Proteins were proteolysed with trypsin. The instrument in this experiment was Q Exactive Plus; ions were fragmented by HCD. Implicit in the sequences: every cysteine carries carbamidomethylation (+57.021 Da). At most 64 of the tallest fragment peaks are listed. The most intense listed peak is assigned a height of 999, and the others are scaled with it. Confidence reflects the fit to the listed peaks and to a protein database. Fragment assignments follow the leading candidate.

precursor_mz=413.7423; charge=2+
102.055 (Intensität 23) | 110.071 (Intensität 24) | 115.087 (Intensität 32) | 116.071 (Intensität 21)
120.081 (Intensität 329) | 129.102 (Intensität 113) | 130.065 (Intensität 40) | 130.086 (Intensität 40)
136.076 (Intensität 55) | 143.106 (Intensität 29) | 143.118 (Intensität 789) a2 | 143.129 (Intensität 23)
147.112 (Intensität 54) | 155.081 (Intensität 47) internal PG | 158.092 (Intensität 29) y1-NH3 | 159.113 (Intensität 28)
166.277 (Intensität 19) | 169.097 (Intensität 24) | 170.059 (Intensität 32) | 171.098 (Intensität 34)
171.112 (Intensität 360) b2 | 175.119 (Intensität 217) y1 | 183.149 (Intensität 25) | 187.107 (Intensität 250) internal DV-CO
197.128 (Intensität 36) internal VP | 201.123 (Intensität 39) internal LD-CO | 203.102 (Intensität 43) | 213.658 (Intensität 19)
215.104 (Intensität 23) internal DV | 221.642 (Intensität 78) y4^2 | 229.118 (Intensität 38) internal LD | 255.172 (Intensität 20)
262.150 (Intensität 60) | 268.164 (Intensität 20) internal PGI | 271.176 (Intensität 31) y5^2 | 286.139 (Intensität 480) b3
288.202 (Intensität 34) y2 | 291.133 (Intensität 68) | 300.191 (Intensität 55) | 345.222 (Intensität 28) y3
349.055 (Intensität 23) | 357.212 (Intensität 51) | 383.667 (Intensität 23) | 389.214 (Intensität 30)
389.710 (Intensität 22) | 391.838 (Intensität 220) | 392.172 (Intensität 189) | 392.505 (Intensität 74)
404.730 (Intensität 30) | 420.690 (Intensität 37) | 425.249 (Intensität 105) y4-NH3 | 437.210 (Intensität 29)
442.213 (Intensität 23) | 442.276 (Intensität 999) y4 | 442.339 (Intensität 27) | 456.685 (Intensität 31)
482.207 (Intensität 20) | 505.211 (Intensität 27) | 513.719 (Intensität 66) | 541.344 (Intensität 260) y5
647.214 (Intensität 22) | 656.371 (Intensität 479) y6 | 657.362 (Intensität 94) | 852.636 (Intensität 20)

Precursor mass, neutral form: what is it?
Evaluating 2 × (m/z − 1.00728) gives 825.470 Da.

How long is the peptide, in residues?
Peptide length = 8 residues.

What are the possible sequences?
* GLDVPGIR: 99%

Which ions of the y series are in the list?
y1, y2, y3, y4, y5 and y6.

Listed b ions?
b2 and b3.

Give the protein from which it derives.
ATP-dependent RNA helicase (Mp_5g03860, A0AAF6BEP4), residues 671 to 678; it is shared, with other genes numbering 1.

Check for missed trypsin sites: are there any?
No missed sites.